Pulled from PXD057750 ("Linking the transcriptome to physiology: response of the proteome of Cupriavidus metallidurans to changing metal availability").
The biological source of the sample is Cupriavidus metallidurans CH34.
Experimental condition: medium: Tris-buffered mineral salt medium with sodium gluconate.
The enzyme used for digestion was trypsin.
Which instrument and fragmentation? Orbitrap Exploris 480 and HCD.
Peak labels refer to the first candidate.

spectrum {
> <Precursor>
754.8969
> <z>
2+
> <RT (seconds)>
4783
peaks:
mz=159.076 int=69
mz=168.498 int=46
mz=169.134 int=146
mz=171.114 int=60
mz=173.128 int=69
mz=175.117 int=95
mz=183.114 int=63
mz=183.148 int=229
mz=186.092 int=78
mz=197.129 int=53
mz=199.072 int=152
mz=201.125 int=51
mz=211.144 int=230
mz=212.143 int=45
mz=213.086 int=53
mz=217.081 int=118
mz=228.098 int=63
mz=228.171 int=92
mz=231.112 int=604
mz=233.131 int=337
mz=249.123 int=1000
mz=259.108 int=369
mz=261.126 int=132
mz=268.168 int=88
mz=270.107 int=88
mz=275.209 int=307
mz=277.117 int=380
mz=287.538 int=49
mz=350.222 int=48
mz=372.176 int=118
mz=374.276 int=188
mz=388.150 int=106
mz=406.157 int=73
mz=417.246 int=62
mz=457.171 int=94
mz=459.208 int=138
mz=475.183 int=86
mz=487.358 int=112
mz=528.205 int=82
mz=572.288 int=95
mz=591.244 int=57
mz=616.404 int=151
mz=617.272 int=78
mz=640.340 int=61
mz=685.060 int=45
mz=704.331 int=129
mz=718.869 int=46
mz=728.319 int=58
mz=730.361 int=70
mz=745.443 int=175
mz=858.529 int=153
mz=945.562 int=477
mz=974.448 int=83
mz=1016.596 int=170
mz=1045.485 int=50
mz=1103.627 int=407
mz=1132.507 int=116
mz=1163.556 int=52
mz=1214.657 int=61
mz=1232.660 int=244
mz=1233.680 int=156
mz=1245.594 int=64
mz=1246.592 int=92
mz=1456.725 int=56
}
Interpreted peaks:
ion	m/z
SA internal	159.08
ES-H2O internal	199.07
ES internal	217.08
VK internal	228.17
a2	249.12
b2-H2O	259.11
y2	275.21
b2	277.12
LEE internal	372.18
y3	374.28
b3-H2O	388.15
b3	406.16
SLEE internal	459.21
b4-H2O	475.18
y4	487.36
y5	616.40
y6	745.44
y7	858.53
y8	945.56
y9	1016.60
y10	1103.63
y11-H2O	1214.66
y11	1232.66
Proposed sequence: EFESASLEEIVKK, high
Mods: none | Calculated monoisotopic mass: 1507.7770 Da | Precursor error: +1.5 ppm | Backbone bonds with an ion: 10 of 12 | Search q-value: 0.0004 | From protein: Superoxide dismutase (sodB, Q1LR01) | Location: 47-59 | Species: Cupriavidus metallidurans | Measured neutral mass: 1507.779 Da